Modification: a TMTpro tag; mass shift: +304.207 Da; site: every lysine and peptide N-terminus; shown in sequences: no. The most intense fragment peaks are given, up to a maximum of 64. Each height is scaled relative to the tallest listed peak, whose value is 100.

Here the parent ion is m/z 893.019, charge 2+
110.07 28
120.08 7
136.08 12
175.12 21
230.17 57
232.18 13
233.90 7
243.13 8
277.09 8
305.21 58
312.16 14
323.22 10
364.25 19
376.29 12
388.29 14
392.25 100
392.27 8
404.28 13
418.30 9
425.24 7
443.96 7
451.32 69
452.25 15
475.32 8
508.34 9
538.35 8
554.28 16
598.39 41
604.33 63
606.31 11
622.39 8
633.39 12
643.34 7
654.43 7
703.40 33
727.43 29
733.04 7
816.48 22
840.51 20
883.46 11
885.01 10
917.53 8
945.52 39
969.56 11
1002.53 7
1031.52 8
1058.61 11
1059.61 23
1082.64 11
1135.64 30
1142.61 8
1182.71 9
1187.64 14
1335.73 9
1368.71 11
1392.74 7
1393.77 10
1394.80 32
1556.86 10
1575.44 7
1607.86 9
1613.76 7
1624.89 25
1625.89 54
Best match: SPDVLEIEFK (firm, 99%)
PTMs: only the fixed ones
Formula: C70[13C]14H135N13[15N]4O24
Bonds covered: 8 of 9
From protein: Argininosuccinate synthase (Ass1, P16460)
Position in protein: 219-228
Protein's organism: Mus musculus
Termini: one end was not made by the enzyme
Residues the ladder does not order: P2-D3
Ion assignments: 120.08 = Imm-F; 243.13 = internal-LE; 305.21 = cleaved tag; 312.16 = internal-PDV; 364.25 = a1; 392.25 = b1; 425.24 = internal-PDVL; 451.32 = y1; 554.28 = internal-PDVLE; 598.39 = y2; 604.33 = b3; 703.40 = b4; 727.43 = y3; 816.48 = b5; 840.51 = y4; 945.52 = b6; 969.56 = y5; 1058.61 = b7; 1082.64 = y6; 1187.64 = b8

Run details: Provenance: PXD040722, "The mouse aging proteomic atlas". The sample originates from Mus musculus. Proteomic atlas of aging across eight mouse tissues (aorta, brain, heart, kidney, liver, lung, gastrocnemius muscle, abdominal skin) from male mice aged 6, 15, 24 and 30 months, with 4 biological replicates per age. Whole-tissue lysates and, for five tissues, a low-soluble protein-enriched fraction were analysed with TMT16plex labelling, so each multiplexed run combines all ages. Conditions of this sample: strain: C57BL/6J; genotype: wild type; mixed in run: ages 6, 15, 24 and 30 months. Digestion of the proteins employed trypsin. The mass spectrometer used for acquisition was Orbitrap Fusion Lumos.